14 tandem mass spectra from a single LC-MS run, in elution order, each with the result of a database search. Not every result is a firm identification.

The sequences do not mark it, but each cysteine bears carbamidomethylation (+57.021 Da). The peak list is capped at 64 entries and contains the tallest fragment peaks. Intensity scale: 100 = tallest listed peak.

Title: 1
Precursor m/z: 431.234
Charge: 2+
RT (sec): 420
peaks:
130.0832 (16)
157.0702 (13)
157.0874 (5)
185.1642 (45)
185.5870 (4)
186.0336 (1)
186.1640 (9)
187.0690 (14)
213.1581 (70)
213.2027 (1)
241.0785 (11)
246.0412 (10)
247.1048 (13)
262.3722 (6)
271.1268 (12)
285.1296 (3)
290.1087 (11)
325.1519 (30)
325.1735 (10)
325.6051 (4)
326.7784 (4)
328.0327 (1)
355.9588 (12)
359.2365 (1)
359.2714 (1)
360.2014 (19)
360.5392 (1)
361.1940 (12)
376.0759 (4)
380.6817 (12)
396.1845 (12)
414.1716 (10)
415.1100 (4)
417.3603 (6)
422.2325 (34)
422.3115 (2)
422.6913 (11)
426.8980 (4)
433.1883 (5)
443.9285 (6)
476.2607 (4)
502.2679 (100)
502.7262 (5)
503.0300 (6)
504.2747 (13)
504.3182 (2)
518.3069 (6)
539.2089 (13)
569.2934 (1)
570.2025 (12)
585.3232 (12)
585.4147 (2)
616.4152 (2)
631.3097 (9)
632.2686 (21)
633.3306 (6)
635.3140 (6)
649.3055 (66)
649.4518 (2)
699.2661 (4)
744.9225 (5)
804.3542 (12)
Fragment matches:
649.31 y(6)
325.15 y(6)++
213.16 b(2)
502.27 b(5)
185.16 a(2)
422.23 prec-H2O++
Peptide candidates:
- LVM(ox)AAANR (confidence 0.90)
Mods: oxidation on M3
Elemental formula: C35H64N12O11S
Residues whose order the peaks leave open: L1-V2, M3-A5, A6-R8

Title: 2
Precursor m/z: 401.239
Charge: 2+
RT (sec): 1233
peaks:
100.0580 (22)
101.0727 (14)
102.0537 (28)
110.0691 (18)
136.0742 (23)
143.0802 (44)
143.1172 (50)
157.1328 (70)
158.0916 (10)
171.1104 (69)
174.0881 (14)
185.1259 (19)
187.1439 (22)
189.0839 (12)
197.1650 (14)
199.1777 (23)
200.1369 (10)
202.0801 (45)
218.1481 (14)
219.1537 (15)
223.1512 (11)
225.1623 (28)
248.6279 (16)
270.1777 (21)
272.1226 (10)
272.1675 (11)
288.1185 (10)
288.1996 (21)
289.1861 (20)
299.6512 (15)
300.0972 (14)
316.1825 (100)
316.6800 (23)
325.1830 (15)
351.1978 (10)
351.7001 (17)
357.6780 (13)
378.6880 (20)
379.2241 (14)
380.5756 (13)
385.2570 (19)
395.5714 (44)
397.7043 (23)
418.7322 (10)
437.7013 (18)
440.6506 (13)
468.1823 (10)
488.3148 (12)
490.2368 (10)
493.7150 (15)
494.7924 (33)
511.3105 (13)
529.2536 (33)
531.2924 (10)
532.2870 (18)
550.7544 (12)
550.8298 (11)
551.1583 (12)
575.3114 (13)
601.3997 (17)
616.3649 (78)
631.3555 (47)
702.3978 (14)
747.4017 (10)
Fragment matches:
272.17 y(2)
385.26 y(3)
532.29 y(4)
631.36 y(5)
316.18 y(5)++
702.40 y(6)
351.70 y(6)++
171.11 b(2)
270.18 b(3)
158.09 y(1)-NH3
143.12 a(2)
Peptide candidates:
- VAVM(ox)LPR (confidence 0.90)
Mods: oxidation on M4
Elemental formula: C35H64N10O9S
Residues whose order the peaks leave open: P6-R7

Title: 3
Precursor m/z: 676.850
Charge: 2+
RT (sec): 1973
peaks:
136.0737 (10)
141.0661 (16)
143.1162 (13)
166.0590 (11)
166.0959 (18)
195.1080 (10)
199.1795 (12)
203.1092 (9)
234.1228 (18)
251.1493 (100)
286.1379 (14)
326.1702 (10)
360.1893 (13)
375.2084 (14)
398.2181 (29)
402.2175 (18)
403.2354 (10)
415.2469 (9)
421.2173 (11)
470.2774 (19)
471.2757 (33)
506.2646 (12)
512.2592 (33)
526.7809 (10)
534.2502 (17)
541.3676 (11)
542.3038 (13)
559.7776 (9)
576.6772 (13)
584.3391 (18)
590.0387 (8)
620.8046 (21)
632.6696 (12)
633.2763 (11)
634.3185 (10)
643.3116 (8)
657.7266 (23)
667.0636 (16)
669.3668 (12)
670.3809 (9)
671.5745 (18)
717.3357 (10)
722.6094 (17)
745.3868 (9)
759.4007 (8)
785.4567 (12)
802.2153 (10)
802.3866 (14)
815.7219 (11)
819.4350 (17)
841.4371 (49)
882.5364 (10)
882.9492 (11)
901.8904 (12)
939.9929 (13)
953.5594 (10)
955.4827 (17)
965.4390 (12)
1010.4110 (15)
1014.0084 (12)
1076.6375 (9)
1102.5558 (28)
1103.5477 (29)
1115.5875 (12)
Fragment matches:
534.25 y(4)
841.44 y(7)
421.22 y(7)++
955.48 y(8)
1102.56 y(9)
251.15 b(2)
398.22 b(3)
512.26 b(4)
Peptide candidates:
- IHFNPPLPMMR (confidence 0.90)
Mods: none
Elemental formula: C62H97N17O13S2
Residues whose order the peaks leave open: I1-H2, P5-L7, P8-R11

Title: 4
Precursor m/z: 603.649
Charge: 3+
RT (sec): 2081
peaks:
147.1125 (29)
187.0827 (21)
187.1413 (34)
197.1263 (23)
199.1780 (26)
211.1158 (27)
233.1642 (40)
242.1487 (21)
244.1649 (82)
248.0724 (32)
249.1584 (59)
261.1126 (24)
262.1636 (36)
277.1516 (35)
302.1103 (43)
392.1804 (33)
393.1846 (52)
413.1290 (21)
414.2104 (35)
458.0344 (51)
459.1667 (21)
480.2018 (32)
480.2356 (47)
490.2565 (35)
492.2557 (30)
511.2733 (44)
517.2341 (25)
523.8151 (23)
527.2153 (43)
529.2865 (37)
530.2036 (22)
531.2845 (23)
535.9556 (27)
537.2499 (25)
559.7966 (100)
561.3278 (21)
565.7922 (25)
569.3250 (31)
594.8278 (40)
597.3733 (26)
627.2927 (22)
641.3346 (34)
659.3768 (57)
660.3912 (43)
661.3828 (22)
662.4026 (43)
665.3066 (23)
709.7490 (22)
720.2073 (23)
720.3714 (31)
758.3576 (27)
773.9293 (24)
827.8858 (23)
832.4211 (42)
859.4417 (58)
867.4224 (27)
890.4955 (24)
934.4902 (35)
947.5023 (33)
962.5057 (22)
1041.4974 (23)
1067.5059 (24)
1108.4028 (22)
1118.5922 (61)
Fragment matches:
147.11 y(1)
244.16 y(2)
511.27 y(9)++
1118.59 y(10)
559.80 y(10)++
277.15 b(2)
392.18 b(3)
211.12 y(4)-NH3++
249.16 a(2)
Peptide candidates:
- LYDWIPQNDLLGHPK (confidence 0.90)
Mods: none
Elemental formula: C85H125N21O23
Residues whose order the peaks leave open: L1-Y2, W4-I5, Q7-H13

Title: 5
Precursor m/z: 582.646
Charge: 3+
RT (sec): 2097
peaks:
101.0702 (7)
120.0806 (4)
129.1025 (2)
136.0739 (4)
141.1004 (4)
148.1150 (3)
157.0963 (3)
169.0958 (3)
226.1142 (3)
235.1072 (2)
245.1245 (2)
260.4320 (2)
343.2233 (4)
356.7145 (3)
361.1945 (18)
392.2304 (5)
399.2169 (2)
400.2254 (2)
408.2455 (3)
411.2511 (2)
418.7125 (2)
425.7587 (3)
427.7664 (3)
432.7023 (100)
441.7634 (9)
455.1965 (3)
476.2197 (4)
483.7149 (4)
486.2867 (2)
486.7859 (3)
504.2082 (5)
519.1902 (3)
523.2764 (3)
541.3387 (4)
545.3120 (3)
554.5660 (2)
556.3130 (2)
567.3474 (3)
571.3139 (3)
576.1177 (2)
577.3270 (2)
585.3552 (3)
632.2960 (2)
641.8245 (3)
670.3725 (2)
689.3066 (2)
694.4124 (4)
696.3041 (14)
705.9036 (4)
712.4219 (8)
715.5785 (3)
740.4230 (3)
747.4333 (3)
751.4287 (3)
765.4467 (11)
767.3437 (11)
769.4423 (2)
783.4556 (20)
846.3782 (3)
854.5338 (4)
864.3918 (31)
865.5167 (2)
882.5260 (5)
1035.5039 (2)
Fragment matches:
361.19 y(2)
476.22 y(3)
696.30 y(5)
767.34 y(6)
864.39 y(7)
432.70 y(7)++
411.25 b(4)
712.42 b(7)
783.46 b(8)
882.53 b(9)
846.38 y(7)-H2O
694.41 b(7)-H2O
765.45 b(8)-H2O
854.53 a(9)
141.10 internal PA-CO
169.10 internal PA
504.21 internal PAGYD
136.07 imm Y
Peptide candidates:
- LPTVTTVAVPAGYDWR (confidence 0.90)
Mods: none
Elemental formula: C81H124N20O23
Residues whose order the peaks leave open: L1-V4, T5-V7, G12-Y13, W15-R16

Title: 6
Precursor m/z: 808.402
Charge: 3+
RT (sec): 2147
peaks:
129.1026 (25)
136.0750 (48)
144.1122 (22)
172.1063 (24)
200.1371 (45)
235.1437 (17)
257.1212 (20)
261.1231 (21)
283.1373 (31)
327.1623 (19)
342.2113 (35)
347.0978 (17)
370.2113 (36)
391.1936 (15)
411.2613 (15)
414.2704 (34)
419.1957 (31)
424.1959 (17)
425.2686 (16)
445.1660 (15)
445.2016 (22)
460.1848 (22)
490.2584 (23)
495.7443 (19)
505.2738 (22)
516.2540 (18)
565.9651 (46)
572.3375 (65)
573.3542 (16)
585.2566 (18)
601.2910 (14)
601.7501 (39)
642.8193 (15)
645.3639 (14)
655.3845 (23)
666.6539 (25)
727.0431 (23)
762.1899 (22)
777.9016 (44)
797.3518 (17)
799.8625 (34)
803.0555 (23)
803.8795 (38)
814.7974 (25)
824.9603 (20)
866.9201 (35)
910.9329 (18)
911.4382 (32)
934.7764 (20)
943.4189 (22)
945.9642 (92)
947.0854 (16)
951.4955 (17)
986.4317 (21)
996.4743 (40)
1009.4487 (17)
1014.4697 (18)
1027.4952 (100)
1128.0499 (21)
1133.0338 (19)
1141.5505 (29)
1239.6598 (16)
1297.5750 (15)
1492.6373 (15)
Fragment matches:
414.27 y(4)
572.34 y(6)
866.92 y(16)++
945.96 y(18)++
1027.50 y(19)++
257.12 b(3)
370.21 b(4)
129.10 y(1)-H2O
516.25 b(5)-NH3
996.47 b(19)-H2O++
342.21 a(4)
136.08 imm Y
Peptide candidates:
- AANLYASSPHSDFLDYVSAPIGK (confidence 0.90)
Mods: none
Elemental formula: C110H163N27O35
Residues whose order the peaks leave open: A1-N3, A6-S7, S8-V17, S18-A19, P20-K23

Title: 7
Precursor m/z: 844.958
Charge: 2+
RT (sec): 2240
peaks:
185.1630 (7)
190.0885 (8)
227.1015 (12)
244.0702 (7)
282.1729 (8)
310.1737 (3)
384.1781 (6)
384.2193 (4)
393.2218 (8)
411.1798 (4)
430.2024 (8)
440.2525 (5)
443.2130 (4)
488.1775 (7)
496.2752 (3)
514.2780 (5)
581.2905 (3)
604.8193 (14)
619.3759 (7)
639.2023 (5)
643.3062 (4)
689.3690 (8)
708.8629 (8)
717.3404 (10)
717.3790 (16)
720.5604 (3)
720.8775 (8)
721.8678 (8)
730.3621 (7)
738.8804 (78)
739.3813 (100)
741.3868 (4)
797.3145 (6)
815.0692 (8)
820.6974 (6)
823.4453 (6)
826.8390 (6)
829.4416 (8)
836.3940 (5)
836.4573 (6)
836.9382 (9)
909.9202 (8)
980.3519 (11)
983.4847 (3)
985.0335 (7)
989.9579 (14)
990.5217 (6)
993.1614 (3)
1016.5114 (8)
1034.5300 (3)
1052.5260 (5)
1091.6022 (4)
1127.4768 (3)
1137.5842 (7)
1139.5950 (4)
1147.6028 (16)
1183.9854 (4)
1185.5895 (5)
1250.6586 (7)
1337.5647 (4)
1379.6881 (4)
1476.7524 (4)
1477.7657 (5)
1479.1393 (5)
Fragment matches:
1137.58 y(9)
1250.66 y(10)
1476.75 y(12)
738.88 y(12)++
717.38 y(6)-CH4SO
730.36 y(12)-NH3++
185.16 a(2)
836.46 prec-NH3++
739.38 y(12)++ 13C
1477.77 y(12) 13C
Peptide candidates:
- IVEPLKDIETM(ox)EKK (confidence 0.55)

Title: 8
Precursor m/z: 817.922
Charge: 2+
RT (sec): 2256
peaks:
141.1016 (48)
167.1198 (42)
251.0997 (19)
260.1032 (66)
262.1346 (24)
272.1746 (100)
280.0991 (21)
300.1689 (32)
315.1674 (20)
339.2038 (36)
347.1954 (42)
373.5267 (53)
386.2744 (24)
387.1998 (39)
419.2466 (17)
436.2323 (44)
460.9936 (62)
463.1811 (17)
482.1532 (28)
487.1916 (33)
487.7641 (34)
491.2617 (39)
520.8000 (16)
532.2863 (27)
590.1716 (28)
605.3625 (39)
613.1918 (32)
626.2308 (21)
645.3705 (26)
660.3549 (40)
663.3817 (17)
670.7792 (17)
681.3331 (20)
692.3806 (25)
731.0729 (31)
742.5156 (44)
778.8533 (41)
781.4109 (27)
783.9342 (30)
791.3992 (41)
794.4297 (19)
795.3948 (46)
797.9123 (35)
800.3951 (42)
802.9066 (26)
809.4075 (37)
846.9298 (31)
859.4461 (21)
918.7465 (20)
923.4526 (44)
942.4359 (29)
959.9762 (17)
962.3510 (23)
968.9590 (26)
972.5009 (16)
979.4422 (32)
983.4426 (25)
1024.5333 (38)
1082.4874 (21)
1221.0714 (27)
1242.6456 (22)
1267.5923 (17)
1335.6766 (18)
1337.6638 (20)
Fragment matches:
660.35 y(5)
791.40 y(6)
1335.68 y(11)
300.17 b(2)
387.20 b(3)
272.17 a(2)
809.41 prec-NH3++
Peptide candidates:
- WLSMNVLMLDEKR (confidence 0.90)
Mods: none
Elemental formula: C72H119N19O20S2
Residues whose order the peaks leave open: W1-L2, M4-L7, L9-R13

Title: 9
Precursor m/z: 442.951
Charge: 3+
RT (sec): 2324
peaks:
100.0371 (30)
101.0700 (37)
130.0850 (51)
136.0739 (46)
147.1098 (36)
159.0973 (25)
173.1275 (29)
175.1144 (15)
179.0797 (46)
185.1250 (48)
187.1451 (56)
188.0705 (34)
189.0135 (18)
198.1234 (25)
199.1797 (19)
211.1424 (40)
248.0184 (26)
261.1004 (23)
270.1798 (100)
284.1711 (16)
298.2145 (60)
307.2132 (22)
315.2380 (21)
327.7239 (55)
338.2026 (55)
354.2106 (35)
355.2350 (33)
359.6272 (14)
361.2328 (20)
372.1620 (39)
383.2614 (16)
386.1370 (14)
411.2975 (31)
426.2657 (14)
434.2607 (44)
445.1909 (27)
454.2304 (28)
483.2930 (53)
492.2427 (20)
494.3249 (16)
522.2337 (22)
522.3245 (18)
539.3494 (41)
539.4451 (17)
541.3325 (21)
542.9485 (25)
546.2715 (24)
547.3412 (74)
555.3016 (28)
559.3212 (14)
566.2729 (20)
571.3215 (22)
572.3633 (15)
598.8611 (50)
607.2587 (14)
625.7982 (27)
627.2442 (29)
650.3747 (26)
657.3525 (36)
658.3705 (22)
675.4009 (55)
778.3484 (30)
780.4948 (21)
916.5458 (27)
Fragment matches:
434.26 y(4)
547.34 y(5)
675.40 y(6)
338.20 y(6)++
916.55 y(8)
185.13 b(2)
298.21 b(3)
411.30 b(4)
539.35 b(5)
780.49 b(7)
130.09 y(1)-NH3
658.37 y(6)-NH3
598.86 y(11)-NH3++
522.32 b(5)-NH3
355.24 internal LIQ
483.29 internal IQLQ
101.07 imm Q
Peptide candidates:
- LALIQLQISSIK (confidence 0.99)
Mods: none
Elemental formula: C61H111N15O17
Residues whose order the peaks leave open: L1-A2, S9-K12

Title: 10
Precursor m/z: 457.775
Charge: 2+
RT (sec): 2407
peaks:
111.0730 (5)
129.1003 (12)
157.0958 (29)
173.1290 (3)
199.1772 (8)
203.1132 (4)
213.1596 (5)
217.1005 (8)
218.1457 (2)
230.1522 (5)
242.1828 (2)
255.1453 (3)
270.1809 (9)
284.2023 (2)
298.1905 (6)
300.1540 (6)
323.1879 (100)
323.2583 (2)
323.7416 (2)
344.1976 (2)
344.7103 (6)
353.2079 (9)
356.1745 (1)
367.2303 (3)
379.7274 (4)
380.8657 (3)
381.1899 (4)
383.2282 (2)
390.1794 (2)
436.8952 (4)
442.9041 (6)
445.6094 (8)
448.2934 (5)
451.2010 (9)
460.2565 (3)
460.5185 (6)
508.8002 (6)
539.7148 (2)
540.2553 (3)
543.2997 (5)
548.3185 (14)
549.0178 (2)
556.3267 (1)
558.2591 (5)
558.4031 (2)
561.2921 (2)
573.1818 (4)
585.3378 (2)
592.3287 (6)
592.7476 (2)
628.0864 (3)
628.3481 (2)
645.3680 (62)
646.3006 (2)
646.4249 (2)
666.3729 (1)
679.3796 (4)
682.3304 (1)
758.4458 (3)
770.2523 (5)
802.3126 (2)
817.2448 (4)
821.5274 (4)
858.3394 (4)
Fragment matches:
548.32 y(4)
645.37 y(5)
323.19 y(5)++
758.45 y(6)
379.73 y(6)++
157.10 b(2)
270.18 b(3)
367.23 b(4)
628.35 y(5)-NH3
129.10 a(2)
242.18 a(3)
213.16 internal VL
Peptide candidates:
- GVLPCKLK (confidence 0.65)

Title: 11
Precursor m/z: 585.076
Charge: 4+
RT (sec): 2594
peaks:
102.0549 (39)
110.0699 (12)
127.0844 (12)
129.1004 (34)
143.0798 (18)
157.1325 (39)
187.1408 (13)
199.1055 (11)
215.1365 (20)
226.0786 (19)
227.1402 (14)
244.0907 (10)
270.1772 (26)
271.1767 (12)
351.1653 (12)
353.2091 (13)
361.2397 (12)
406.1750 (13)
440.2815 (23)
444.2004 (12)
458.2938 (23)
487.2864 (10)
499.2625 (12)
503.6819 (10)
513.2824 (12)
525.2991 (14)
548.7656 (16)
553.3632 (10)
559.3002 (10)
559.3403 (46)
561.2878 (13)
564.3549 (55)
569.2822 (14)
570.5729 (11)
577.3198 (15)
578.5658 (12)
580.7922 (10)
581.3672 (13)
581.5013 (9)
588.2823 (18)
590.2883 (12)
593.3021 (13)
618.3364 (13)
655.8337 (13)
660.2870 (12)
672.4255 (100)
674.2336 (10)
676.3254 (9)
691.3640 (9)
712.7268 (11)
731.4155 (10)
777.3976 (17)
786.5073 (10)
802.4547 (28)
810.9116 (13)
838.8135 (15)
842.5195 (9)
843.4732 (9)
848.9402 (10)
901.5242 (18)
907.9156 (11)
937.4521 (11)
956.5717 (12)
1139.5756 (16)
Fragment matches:
361.24 y(3)
458.29 y(4)
559.34 y(5)
672.43 y(6)
842.52 y(8)
956.57 y(9)
1139.58 b(10)
691.36 b(12)++
129.10 y(1)-H2O
440.28 y(4)-H2O
561.29 b(10)-H2O++
157.13 a(2)
102.05 imm E
110.07 imm H
Peptide candidates:
- AIFLHPEPFSIENGLLTPTLK (confidence 0.90)
Mods: none
Elemental formula: C111H173N25O30
Residues whose order the peaks leave open: A1-S10, I11-E12, G14-L15, T19-K21

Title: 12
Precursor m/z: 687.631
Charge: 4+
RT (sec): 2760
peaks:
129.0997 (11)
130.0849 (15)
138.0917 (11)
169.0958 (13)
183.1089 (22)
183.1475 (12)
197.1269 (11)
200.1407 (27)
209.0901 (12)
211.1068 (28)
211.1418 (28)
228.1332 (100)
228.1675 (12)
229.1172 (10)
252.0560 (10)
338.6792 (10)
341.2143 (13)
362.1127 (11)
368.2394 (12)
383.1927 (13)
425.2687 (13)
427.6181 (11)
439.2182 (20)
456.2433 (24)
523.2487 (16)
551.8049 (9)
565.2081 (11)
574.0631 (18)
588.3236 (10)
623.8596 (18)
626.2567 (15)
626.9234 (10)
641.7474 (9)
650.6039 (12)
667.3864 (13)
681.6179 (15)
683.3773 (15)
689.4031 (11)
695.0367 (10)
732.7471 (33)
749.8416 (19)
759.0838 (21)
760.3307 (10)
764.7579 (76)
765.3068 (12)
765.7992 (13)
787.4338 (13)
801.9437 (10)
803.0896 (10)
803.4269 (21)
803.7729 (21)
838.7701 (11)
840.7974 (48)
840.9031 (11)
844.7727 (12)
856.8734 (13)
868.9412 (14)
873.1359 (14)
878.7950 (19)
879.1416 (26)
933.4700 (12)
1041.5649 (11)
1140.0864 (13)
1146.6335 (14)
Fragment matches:
933.47 y(8)
1041.56 y(18)++
1146.63 y(20)++
764.76 y(20)+++
803.09 y(21)+++
840.80 y(22)+++
878.80 y(23)+++
228.13 b(2)
341.21 b(3)
456.24 b(4)
787.43 b(14)++
130.08 y(1)-NH3
211.11 b(2)-NH3
439.22 b(4)-NH3
200.14 a(2)
683.38 prec-NH3++++
803.43 y(21)+++ 13C
Peptide candidates:
- LNLDPLITHTLNLDKINEAVELMK (confidence 0.90)
Mods: none
Elemental formula: C122H207N31O38S
Residues whose order the peaks leave open: P5-L6, I7-D14, K15-I16, N17-K24

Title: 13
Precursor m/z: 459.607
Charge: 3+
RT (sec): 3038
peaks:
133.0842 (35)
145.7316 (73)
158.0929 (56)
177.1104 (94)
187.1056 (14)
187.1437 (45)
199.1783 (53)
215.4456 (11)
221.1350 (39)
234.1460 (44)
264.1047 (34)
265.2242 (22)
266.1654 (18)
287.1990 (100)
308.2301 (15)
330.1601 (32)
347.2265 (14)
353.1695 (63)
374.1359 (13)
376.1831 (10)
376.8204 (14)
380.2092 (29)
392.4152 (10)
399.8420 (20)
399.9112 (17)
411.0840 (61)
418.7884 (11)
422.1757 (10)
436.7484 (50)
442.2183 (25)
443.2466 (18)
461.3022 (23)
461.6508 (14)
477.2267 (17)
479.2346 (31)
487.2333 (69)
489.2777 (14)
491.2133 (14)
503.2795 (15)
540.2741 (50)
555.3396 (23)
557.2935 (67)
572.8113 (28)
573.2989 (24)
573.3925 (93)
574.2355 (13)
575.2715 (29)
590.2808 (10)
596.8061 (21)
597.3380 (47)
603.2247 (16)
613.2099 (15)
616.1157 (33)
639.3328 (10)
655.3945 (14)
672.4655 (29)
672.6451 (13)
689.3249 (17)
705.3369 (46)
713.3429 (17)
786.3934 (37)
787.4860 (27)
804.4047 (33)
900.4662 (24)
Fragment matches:
234.15 y(2)
347.23 y(3)
573.39 y(5)
287.20 y(5)++
672.47 y(6)
787.49 y(7)
330.16 b(3)
477.23 b(4)
705.34 b(6)
804.40 b(7)
786.39 b(7)-H2O
187.14 a(2)
376.18 internal LDF
Peptide candidates:
- TLDFIDVLLLSK (confidence 0.99)
Mods: none
Elemental formula: C65H109N13O19
Residues whose order the peaks leave open: T1-D3, S11-K12

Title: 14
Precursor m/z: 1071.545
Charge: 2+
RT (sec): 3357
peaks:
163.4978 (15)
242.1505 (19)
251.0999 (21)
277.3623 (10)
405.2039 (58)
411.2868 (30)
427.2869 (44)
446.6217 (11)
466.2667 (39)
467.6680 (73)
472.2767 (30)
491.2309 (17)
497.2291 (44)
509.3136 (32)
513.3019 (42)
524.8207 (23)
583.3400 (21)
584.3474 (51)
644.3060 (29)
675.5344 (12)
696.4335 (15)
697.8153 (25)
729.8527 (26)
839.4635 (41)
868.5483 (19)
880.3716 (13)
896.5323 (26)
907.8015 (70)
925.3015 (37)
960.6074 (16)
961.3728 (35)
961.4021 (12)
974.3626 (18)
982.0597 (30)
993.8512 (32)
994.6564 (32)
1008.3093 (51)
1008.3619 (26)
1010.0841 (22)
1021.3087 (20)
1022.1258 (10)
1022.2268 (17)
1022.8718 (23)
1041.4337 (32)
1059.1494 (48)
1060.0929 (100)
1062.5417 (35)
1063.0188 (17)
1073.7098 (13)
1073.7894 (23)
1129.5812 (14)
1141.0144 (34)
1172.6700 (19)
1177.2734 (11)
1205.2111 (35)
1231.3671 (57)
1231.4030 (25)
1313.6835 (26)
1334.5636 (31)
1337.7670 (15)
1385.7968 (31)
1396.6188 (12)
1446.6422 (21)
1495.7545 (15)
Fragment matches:
405.20 y(3)
1446.64 y(12)
696.43 b(7)
896.53 b(9)
868.55 a(9)
1062.54 prec-H2O++
1063.02 prec-NH3++
Peptide candidates:
- LLIADVAISASEFMFEETR (confidence 0.60)

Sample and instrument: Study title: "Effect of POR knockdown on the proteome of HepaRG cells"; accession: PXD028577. Biological source: Homo sapiens. Proteomic effects of CRISPR/Cas9-mediated POR knockdown in the human hepatic cell line HepaRG were studied. Two independent POR knockdown lines were compared with a vector control line using label-free LC-MS/MS, with three biological replicates each. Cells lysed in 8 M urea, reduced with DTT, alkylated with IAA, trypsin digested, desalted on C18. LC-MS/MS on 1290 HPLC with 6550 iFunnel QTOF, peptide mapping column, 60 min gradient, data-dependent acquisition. Enzymatic digestion was performed using trypsin. Recorded on 6550 iFunnel Q-TOF LC/MS.